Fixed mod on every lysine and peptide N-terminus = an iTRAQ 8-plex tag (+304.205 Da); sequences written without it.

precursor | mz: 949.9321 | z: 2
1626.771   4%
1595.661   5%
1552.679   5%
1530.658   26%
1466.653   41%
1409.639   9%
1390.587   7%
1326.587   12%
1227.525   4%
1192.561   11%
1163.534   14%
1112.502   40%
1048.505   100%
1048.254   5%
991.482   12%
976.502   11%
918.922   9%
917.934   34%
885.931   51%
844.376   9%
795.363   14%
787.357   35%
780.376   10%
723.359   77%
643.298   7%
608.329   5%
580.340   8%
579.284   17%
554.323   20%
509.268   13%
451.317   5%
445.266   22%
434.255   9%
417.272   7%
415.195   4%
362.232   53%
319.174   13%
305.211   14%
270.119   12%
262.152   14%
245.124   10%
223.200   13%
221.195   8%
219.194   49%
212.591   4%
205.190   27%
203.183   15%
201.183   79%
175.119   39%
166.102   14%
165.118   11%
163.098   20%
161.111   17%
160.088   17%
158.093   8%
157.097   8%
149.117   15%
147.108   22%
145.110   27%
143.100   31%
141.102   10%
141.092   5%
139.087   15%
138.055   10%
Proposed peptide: GM(+15.99)YDGPVSEFSM(+15.99)SR
Reliability: firm, 99%
Modified residues: oxidation on M2 and oxidation on M12
Chemical formula: C73[13C]7H123N20[15N]O28S2
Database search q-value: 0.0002
Neutral mass: 1897.850 Da
Order taken from the database: P6-M12
Annotated peaks:
* 1048.51 = y10-CH4SO
* 723.36 = b4-CH4SO
* 362.23 = b1
* 1112.50 = y10
* 175.12 = y1
* 787.36 = b4
* 917.93 = parent-CH4SO++
* 445.27 = b2-CH4SO
* 579.28 = y5-CH4SO
* 795.36 = y7-CH4SO
* 305.21 = cleaved tag
* 1163.53 = y11-CH4SO
* 262.15 = y2
* 509.27 = b2
* 991.48 = y9-CH4SO
* 1326.59 = y12-CH4SO
* 976.50 = b7-CH4SO
* 245.12 = y2-NH3
* 780.38 = b5-CH4SO
* 844.38 = b5
* 158.09 = y1-NH3
* 1390.59 = y12
* 608.33 = b3-CH4SO
* 1227.53 = y11

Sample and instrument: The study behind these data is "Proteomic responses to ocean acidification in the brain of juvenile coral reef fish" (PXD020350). The sample material stems from Acanthochromis polyacanthus. The enzyme used for digestion was trypsin. The instrument was Q Exactive HF.